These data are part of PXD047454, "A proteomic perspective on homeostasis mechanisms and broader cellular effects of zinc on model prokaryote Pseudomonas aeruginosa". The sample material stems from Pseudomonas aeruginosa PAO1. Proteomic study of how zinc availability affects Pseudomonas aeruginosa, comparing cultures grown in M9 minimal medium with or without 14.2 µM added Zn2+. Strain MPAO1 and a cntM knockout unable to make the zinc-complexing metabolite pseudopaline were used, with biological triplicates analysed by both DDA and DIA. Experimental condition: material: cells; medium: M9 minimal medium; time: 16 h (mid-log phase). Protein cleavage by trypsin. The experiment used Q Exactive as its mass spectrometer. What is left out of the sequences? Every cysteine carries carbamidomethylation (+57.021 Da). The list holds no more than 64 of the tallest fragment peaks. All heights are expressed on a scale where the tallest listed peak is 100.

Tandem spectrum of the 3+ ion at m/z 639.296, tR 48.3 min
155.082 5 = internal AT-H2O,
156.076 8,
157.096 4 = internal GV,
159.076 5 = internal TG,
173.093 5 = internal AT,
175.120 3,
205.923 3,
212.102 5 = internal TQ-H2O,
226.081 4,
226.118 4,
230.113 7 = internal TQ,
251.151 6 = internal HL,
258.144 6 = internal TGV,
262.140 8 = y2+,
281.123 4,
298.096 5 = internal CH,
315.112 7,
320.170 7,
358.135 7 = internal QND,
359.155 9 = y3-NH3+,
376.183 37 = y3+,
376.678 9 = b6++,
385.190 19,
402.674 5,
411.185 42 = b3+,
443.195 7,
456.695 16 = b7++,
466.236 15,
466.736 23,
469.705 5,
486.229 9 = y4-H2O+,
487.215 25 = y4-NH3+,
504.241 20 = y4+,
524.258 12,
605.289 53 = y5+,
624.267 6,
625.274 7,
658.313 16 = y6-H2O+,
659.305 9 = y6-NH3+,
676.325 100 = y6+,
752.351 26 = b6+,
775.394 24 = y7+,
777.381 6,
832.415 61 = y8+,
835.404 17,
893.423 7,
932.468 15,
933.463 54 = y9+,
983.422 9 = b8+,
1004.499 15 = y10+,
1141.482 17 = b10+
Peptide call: ICHLNNCATGVATQNDK (0.99)
Modifications: only the fixed ones
Monoisotopic mass: 1914.8676 Da
Explained intensity: 77%
Bonds covered: 11 of 16
Protein match: Glutamate synthase [NADPH] large chain (gltB, Q9HUD5)
Residues: 1106-1122
Taxon: Pseudomonas aeruginosa
Measured neutral mass: 1914.866 Da
Residues whose order the peaks leave open: I1-H3, L4-N6, D16-K17